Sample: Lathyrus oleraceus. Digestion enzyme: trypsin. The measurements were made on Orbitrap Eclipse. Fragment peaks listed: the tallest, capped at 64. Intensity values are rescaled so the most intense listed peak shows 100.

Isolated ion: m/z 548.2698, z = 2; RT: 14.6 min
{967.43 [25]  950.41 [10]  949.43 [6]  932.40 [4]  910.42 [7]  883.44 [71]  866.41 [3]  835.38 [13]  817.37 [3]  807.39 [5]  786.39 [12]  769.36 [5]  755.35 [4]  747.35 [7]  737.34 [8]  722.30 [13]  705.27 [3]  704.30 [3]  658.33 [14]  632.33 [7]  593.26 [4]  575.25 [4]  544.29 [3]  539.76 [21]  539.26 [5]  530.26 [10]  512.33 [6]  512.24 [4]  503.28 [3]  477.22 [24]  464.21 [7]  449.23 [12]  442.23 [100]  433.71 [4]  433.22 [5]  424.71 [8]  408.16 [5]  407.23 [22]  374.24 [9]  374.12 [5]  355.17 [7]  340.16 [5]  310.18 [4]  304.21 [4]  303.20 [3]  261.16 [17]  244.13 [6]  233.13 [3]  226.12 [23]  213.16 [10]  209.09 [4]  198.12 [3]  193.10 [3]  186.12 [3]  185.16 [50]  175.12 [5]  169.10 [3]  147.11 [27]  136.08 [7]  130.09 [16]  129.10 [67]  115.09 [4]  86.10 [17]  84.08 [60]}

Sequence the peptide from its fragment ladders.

The 2+ precursor ion, m/z 548.2698, has neutral mass 1094.525 Da.

Series: y; read from: C-terminus; start: water plus a proton (19.018):
y1 147.11: +128.09 = K
y2 261.16: +114.05 = N
y3 374.24: +113.08 = L/I
y4 503.28: +129.04 = E
y5 632.33: +129.05 = E
y6 747.35: +115.02 = D
y7 910.42: +163.07 = Y
y8 967.43: +57.01 = G
Step from the last y ion to MH+: 128.10 = K

The b ions, taken from the N-terminus, build up from a proton (1.007):
b2 186.12: +185.11 = perhaps G + K (order unknown)
b4 464.21: +278.09 = perhaps D + Y, or F + M, or M + M(+15.99) (order unknown)
b5 593.26: +129.05 = E
b6 722.30: +129.04 = E
b7 835.38: +113.08 = L/I
b8 949.43: +114.05 = N
Taking water and the last b ion from MH+ leaves 128.09 = K

KGYDEELNK is the matched peptide, and its calculated mass is 1094.524 Da. The steps do not tell L from I, so the letters chosen there are not shown by the ladders.

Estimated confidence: confident
Ions assigned:
129.10 y1-H2O
84.08 immonium K-NH3
147.11 y1
967.43 y8
539.76 p-NH3++
86.10 immonium L/I
261.16 y2
130.09 y1-NH3
722.30 b6
835.38 b7
950.41 y8-NH3
374.24 y3
632.33 y5
136.08 immonium Y
464.21 b4
747.35 y6
910.42 y7
949.43 b8
244.13 y2-NH3
807.39 a7
374.12 int DEE
539.26 p-H2O++
593.26 b5
575.25 b5-H2O
932.40 b8-NH3
705.27 b6-NH3
186.12 b2
503.28 y4
169.10 b2-NH3
817.37 b7-H2O